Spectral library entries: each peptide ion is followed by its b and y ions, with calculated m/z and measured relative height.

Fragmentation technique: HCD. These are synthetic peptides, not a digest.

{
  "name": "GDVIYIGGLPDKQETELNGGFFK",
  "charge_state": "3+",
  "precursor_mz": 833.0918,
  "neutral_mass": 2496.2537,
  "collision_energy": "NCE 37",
  "x": [147.113, 173.056, 272.124, 294.181, 385.208, 441.250, 498.271, 548.271, 555.293, 571.280, 661.356, 669.336, 699.357, 718.377, 756.870, 775.398, 782.420, 805.396, 861.938, 890.449, 911.462, 918.960, 975.502, 1012.510, 1057.034, 1141.552, 1269.611, 1397.706, 1512.733, 1609.786],
  "height": [1873, 794, 10000, 3867, 3005, 1177, 1233, 1477, 3027, 144, 278, 2664, 1613, 147, 291, 196, 2361, 3306, 223, 191, 1720, 1548, 616, 2542, 510, 2378, 1438, 801, 664, 1796],
  "annotation": ["y1", "b2", "b3", "y2", "b4", "y3", "y4", "b5", "y5", "y10(2+)", "b6", "y6", "y12(2+)", "b7", "y13(2+)", "b8", "y7", "y14(2+)", "y15(2+)", "y16(2+)", "y8", "y17(2+)", "y18(2+)", "y9", "y19(2+)", "y10", "y11", "y12", "y13", "y14"]
}

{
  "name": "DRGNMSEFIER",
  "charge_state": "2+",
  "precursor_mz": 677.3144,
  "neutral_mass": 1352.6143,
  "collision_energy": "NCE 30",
  "x": [175.119, 272.135, 304.162, 417.246, 564.314, 619.801, 661.272, 693.357, 780.389, 790.315, 911.429, 937.383, 1025.472, 1050.467, 1082.494, 1179.510],
  "height": [2374, 665, 360, 195, 906, 10000, 148, 186, 833, 1191, 313, 1141, 128, 591, 1337, 1570],
  "annotation": ["y1", "b2", "y2", "y3", "y4", "y10(2+)", "b6", "y5", "y6", "b7", "y7", "b8", "y8", "b9", "y9", "b10"]
}

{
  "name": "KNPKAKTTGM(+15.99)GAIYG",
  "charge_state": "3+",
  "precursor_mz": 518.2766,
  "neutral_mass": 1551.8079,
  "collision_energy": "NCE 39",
  "x": [239.103, 243.145, 340.198, 463.775, 468.293, 480.245, 537.292, 539.330, 565.803, 601.322, 657.864, 667.425, 768.473, 869.520, 926.542, 1073.577, 1201.636],
  "height": [10000, 2777, 502, 225, 411, 593, 607, 613, 1482, 2388, 558, 288, 288, 224, 199, 1028, 187],
  "annotation": ["y2", "b2", "b3", "b9(2+)", "b4", "y5", "b10(2+)", "b5", "b11(2+)", "b12(2+)", "b13(2+)", "b6", "b7", "b8", "b9", "b10", "b12"]
}

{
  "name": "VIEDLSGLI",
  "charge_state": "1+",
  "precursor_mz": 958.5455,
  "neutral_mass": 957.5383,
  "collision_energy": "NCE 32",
  "x": [132.102, 213.160, 245.186, 302.207, 342.202, 389.239, 457.229, 502.324, 570.313, 657.345, 714.367, 827.451],
  "height": [355, 7793, 574, 110, 1561, 193, 10000, 259, 1301, 568, 2322, 343],
  "annotation": ["y1", "b2", "y2", "y3", "b3", "y4", "b4", "y5", "b5", "b6", "b7", "b8"]
}

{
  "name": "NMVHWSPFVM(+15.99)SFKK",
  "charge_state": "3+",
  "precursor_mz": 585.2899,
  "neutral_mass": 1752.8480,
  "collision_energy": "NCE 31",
  "x": [147.113, 246.091, 275.208, 328.675, 345.159, 378.168, 378.210, 422.276, 426.695, 482.218, 500.270, 509.308, 543.786, 636.826, 656.344, 668.297, 705.355, 754.890, 755.329, 755.412, 902.480, 999.451, 1086.565, 1098.519, 1272.645],
  "height": [3928, 6338, 3086, 1515, 2101, 862, 2754, 1508, 2307, 2637, 5601, 6367, 858, 2207, 10000, 1847, 7437, 4043, 9097, 7900, 3215, 7549, 2861, 899, 2274],
  "annotation": ["y1", "b2", "y2", "y5(2+)", "b3", "b6(2+)", "y6(2+)", "y3", "b7(2+)", "b4", "y8(2+)", "y4", "y9(2+)", "y10(2+)", "y5", "b5", "y11(2+)", "y12(2+)", "b6", "y6", "y7", "b8", "y9", "b9", "y10"]
}

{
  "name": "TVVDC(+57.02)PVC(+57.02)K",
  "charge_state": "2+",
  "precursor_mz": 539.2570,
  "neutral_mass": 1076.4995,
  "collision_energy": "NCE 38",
  "x": [147.113, 201.123, 300.192, 307.143, 332.151, 406.212, 415.219, 503.265, 663.295, 778.322, 877.391, 976.459],
  "height": [836, 6719, 135, 10000, 220, 931, 137, 8652, 5322, 3713, 4780, 113],
  "annotation": ["y1", "b2", "b3", "y2", "y5(2+)", "y3", "b4", "y4", "y5", "y6", "y7", "y8"]
}

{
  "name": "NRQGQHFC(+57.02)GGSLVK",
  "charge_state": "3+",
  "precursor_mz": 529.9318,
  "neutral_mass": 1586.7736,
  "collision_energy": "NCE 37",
  "x": [147.113, 246.181, 271.151, 361.178, 399.210, 434.712, 456.231, 514.728, 543.238, 560.340, 571.749, 584.290, 615.265, 671.807, 720.371, 721.341, 721.349, 867.439, 868.417, 1229.523],
  "height": [6440, 2126, 1085, 6294, 320, 3130, 1069, 5396, 1597, 1365, 7275, 9087, 10000, 1136, 2915, 5815, 5815, 1493, 2430, 368],
  "annotation": ["y1", "y2", "b2", "b6(2+)", "b3", "b7(2+)", "b4", "b8(2+)", "b9(2+)", "y6", "b10(2+)", "b5", "b11(2+)", "b12(2+)", "y7", "b13(2+)", "b6", "y8", "b7", "b11"]
}

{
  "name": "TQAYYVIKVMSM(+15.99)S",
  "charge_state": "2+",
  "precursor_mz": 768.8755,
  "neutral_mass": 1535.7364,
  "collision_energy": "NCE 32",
  "x": [230.114, 253.085, 301.151, 340.117, 464.214, 471.158, 570.226, 627.277, 698.321, 726.346, 811.405, 839.430, 910.474, 1066.593, 1073.537, 1197.634, 1236.600, 1307.637],
  "height": [10000, 1241, 6997, 1277, 962, 539, 431, 155, 2539, 527, 2549, 152, 1731, 581, 1814, 246, 793, 785],
  "annotation": ["b2", "y2", "b3", "y3", "b4", "y4", "y5", "b5", "y6", "b6", "y7", "b7", "y8", "b9", "y9", "b10", "y10", "y11"]
}

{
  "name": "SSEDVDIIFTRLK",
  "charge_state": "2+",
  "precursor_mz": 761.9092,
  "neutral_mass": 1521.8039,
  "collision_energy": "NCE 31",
  "x": [147.113, 175.071, 260.197, 304.114, 389.253, 416.298, 419.141, 445.795, 503.308, 517.346, 518.209, 552.842, 610.356, 632.314, 633.236, 664.414, 674.877, 746.320, 777.498, 890.582, 1005.609, 1104.678, 1219.704, 1263.622, 1348.747, 1376.706],
  "height": [804, 1820, 536, 812, 201, 997, 6572, 289, 403, 2495, 1943, 1409, 1317, 170, 3435, 8198, 1857, 1610, 9766, 5176, 10000, 1930, 1842, 389, 697, 360],
  "annotation": ["y1", "b2", "y2", "b3", "y6(2+)", "y3", "b4", "y7(2+)", "y8(2+)", "y4", "b5", "y9(2+)", "y10(2+)", "b11(2+)", "b6", "y5", "y11(2+)", "b7", "y6", "y7", "y8", "y9", "y10", "b11", "y11", "b12"]
}

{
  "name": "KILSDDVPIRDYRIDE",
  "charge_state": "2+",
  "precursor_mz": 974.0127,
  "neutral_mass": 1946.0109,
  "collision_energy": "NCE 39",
  "x": [148.060, 242.186, 263.087, 355.270, 376.171, 442.302, 532.273, 557.329, 588.804, 638.338, 672.356, 695.336, 695.852, 708.380, 771.425, 786.431, 796.881, 810.363, 842.973, 853.423, 868.477, 900.486, 1137.663, 1176.601, 1252.690, 1275.669],
  "height": [392, 1080, 844, 1011, 334, 190, 720, 685, 1323, 5376, 1226, 10000, 1339, 145, 618, 649, 180, 1135, 132, 330, 119, 888, 199, 157, 1722, 119],
  "annotation": ["y1", "b2", "y2", "b3", "y3", "b4", "y4", "b5", "y9(2+)", "y10(2+)", "b6", "y5", "y11(2+)", "b12(2+)", "b7", "b13(2+)", "y13(2+)", "y6", "b14(2+)", "y14(2+)", "b8", "b15(2+)", "b10", "y9", "b11", "y10"]
}

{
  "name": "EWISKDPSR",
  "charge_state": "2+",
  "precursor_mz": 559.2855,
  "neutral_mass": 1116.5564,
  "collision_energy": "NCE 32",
  "x": [175.119, 301.666, 316.129, 345.182, 359.204, 401.725, 429.213, 474.231, 494.764, 602.326, 644.340, 689.358, 759.367, 802.442, 856.420],
  "height": [1555, 213, 3311, 835, 10000, 1449, 454, 1576, 1025, 1429, 132, 7700, 1077, 4395, 163],
  "annotation": ["y1", "y5(2+)", "b2", "y6(2+)", "y3", "y7(2+)", "b3", "y4", "y8(2+)", "y5", "b5", "y6", "b6", "y7", "b7"]
}